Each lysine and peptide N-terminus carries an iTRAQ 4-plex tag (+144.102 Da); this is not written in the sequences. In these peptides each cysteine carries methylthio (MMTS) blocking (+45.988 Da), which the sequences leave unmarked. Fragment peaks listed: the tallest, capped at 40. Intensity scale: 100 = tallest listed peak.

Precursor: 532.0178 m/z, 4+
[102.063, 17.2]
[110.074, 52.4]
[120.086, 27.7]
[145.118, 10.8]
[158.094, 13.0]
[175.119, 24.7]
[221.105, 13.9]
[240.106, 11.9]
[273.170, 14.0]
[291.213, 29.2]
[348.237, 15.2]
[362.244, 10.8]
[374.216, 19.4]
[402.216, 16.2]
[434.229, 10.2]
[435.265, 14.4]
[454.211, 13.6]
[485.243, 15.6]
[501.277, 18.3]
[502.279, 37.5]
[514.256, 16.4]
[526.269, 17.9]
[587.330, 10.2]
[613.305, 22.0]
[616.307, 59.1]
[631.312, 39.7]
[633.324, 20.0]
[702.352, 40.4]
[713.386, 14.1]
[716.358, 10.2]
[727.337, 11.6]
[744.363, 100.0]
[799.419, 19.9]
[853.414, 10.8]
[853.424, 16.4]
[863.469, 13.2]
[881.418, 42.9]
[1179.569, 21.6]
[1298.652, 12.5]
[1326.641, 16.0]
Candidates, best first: {"QEVDQHIGQFPAEQQAR": "confident"}
Elemental formula: C88[13C]3H141N28[15N]O30; Calculated mass: 2124.0470 Da; Precursor error: -2.3 ppm; Matched intensity: 69%; Backbone bonds with an ion: 14 of 16; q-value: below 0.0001; Protein match: Glycoside hydrolase (DN052_10510, A0A2W1KEF8); Neutral mass: 2124.042 Da; Order not shown by the fragments: I7-G8, Q15-A16
Labelled peaks: 744.363 (b5), 616.307 (b4), 110.074 (H immonium), 881.418 (b6), 702.352 (y6), 631.312 (y5), 502.279 (y4), 175.119 (y1), 613.305 (y5-H2O), 1179.569 (b9), 799.419 (y7), 374.216 (y3), 501.277 (b3), 526.269 (b8²⁺), 853.424 (y15-H2O²⁺), 402.216 (b2), 1326.641 (b10), 485.243 (y4-NH3), 273.170 (b1), 158.094 (y1-NH3), 727.337 (b5-NH3)

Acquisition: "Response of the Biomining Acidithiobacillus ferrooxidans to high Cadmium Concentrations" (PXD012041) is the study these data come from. Taxonomy: Acidithiobacillus ferrooxidans ATCC 53993. Sample details: strain: ATCC 53993; material: cells; itraq mix: control (114), adapted to 100 mM CdSO4 (115), 60 min shock in 75 mM CdSO4 (116). The protein sample was treated with trypsin for digestion. MS/MS acquired on TripleTOF 5600.